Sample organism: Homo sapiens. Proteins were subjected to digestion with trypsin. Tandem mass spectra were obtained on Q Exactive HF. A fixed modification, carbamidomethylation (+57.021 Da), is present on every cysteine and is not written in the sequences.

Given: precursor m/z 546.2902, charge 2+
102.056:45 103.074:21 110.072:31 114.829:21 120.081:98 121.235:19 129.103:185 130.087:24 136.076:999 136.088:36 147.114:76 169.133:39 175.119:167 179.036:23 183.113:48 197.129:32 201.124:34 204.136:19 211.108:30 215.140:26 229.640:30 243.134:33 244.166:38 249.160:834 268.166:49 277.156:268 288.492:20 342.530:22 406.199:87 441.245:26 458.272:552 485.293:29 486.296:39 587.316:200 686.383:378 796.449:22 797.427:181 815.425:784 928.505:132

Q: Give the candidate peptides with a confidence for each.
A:
1. YLEVEPVSR, 0.99

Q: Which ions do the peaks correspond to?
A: y1 +R 175.119; y4 +PVS 458.272; y4^2 229.640; y5 +E 587.316; y6 +V 686.383; y7 +E 815.425; y8 +L 928.505; b2 +YL 277.156; b3 +E 406.199; y4-17 441.245; a2 249.160; int PV-28 169.133; int PV 197.129; int LE-28 215.140; int LE 243.134; immonium E 102.056; immonium Y 136.076